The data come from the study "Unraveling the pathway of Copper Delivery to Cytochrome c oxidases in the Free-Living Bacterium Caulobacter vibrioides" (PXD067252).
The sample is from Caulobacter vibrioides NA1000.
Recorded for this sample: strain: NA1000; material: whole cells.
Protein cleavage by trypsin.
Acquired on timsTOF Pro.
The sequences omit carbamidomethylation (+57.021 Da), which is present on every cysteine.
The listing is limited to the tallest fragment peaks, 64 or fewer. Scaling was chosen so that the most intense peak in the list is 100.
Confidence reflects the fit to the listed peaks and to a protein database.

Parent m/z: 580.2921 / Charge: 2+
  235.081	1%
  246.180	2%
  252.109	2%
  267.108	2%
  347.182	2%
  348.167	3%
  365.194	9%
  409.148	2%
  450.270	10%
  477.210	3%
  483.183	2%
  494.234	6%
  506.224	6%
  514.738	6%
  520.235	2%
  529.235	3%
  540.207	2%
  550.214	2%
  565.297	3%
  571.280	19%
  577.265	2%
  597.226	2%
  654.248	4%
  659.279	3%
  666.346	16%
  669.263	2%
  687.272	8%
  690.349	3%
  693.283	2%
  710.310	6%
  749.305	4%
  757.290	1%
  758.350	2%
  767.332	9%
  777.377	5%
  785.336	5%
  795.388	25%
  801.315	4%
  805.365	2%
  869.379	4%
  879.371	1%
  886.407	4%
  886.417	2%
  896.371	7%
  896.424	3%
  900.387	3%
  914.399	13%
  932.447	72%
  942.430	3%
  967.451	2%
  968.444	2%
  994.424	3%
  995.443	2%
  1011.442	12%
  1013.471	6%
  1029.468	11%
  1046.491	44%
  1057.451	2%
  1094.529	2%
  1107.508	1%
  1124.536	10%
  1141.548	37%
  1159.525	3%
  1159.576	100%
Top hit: INHETDGFVK [99%]
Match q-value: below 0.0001
Measured neutral mass: 1158.570 Da
Labelled peaks:
m/z 246.180: y2
m/z 450.270: y4
m/z 565.297: y5
m/z 666.346: y6
m/z 795.388: y7
m/z 932.447: y8
m/z 1046.491: y9
m/z 365.194: b3
m/z 494.234: b4
m/z 710.310: b6
m/z 767.332: b7
m/z 914.399: b8
m/z 1013.471: b9
m/z 777.377: y7-H2O
m/z 1029.468: y9-NH3
m/z 347.182: b3-H2O
m/z 348.167: b3-NH3
m/z 477.210: b4-NH3
m/z 693.283: b6-NH3
m/z 886.407: a8
m/z 571.280: p-H2O++
m/z 1159.576: p
m/z 252.109: int(NH)
m/z 267.108: int(HE)
m/z 483.183: int(HETD)